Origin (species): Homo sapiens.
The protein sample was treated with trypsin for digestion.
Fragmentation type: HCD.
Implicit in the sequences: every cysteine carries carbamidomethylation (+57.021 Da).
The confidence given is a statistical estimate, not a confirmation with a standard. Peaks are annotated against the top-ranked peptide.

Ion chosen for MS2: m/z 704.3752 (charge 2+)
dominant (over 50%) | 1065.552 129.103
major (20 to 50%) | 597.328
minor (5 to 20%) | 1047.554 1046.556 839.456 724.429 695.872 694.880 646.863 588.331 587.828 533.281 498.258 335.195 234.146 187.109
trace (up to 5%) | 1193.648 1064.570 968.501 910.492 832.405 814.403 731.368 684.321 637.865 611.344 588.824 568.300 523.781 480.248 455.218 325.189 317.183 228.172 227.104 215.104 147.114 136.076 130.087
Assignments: [(147.114, "y1"), (234.146, "y2"), (335.195, "y3"), (498.258, "y4"), (611.344, "y5"), (724.429, "y6"), (839.456, "y7"), (968.501, "y8"), (1065.552, "y9"), (533.281, "y9 2+"), (1193.648, "y10"), (597.328, "y10 2+"), (646.863, "y11 2+"), (215.104, "b2"), (684.321, "b6"), (910.492, "b8"), (129.103, "y1-H2O"), (130.087, "y1-NH3"), (317.183, "y3-H2O"), (480.248, "y4-H2O"), (325.189, "b3-H2O"), (187.109, "a2"), (227.104, "int. PE"), (228.172, "int. VK"), (455.218, "int. PEN[+0.9840]L"), (568.300, "int. PEN[+0.9840]LL"), (731.368, "int. PEN[+0.9840]LLY"), (136.076, "immonium Y")]
Best hit: DVKPEN[+0.9840]LLYTSK
Confidence: confident
Elemental formula: C63H102N14O22
Calculated monoisotopic mass: 1406.7293 Da
Mass error: +4.6 ppm
Observed mass: 1406.736 Da
Residues the ladder does not order: none